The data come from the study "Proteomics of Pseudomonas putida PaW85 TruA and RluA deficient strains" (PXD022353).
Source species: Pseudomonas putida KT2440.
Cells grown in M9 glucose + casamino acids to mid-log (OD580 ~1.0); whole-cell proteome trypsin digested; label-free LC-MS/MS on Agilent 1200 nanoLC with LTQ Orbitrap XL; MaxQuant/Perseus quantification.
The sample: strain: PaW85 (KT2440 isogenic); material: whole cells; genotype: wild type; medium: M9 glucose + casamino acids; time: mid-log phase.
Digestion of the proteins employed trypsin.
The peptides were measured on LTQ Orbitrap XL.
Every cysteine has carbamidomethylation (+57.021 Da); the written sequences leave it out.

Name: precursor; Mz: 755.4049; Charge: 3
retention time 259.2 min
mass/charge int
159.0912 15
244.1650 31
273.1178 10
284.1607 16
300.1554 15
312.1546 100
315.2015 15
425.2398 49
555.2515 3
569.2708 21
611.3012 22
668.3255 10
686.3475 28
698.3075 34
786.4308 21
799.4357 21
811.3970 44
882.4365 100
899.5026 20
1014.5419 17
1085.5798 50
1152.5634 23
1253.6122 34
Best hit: ISWADLIVLTGNVALESMGFK
Chance of being right: 90%
Chemical formula: C104H166N24O30S; Calculated mass: 2263.1922 Da; Precursor mass error: +0.3 ppm; Intensity explained: 50%; Backbone bonds with an ion: 8 of 20; Source protein: Catalase-peroxidase (katG, Q88GQ0); Residues: 142-162; Protein's organism: Pseudomonas putida; Neutral mass: 2263.193 Da
Explained peaks: 159.0912 immonium W, 273.1178 internal TGN, 300.1554 internal ADL, 555.2515 b5-H2O, 569.2708 y5, 686.3475 b6, 698.3075 y6, 799.4357 b7, 811.3970 y7, 882.4365 y8, 1152.5634 y11, 1253.6122 y12